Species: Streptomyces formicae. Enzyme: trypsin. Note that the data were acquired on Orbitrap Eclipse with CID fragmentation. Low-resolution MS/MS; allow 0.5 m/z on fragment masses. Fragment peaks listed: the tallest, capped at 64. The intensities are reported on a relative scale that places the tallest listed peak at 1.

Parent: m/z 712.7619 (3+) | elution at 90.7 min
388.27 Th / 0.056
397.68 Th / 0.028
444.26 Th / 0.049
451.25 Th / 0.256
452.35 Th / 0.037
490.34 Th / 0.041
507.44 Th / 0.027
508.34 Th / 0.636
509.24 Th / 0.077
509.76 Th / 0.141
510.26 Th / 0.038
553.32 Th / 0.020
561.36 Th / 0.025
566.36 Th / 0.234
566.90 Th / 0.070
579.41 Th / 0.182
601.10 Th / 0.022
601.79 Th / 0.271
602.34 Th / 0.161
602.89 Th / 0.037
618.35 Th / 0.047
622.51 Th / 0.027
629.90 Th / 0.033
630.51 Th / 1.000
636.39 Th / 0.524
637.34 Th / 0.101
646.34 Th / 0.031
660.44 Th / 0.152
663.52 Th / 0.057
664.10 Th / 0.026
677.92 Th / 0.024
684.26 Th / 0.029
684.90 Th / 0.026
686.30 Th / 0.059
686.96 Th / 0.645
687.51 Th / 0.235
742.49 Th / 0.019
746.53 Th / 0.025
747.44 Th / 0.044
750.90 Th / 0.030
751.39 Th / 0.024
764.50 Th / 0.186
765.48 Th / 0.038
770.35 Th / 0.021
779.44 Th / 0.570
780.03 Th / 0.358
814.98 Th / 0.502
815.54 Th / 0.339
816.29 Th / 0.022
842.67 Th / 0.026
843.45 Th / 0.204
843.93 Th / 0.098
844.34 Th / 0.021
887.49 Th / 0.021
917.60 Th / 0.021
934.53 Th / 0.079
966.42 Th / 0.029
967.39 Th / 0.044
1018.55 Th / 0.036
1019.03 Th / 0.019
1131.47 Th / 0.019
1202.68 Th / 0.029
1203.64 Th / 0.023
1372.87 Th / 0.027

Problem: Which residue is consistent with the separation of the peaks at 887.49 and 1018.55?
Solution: A residue mass of 131.04, that of methionine (M), matches the observed gap of 131.06.

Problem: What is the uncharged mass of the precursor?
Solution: It is 2135.264 Da, since (m/z − 1.00728) × 3 gives that value.

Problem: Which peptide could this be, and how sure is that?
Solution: [+304.2071]-TAPTVIMLAGLQGAGK[+304.2071]
Certainty: firm, 99%

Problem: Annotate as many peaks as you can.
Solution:
m/z 630.51: b10^2
m/z 686.96: b11^2
m/z 508.34: y2
m/z 779.44: b13^2
m/z 636.39: y4
m/z 814.98: b14^2
m/z 601.79: b9^2
m/z 451.25: y1
m/z 566.36: b8^2
m/z 843.45: b15^2
m/z 764.50: y5
m/z 579.41: y3
m/z 509.76: b7^2
m/z 637.34: y4+i
m/z 934.53: y7
m/z 509.24: y2+i
m/z 618.35: y4-H2O
m/z 747.44: y5-NH3
m/z 490.34: y2-H2O
m/z 765.48: y5+i
m/z 452.35: y1+i
m/z 1018.55: b7
m/z 750.90: b12^2
m/z 1202.68: b9
m/z 1372.87: b11
m/z 561.36: y3-H2O
m/z 677.92: b11-H2O^2
m/z 1203.64: b9+i
m/z 917.60: y7-NH3
m/z 887.49: b6

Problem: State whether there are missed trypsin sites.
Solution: Zero missed sites.

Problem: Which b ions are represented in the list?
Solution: b6, b7, b8, b9, b10, b11, b12, b13, b14 and b15.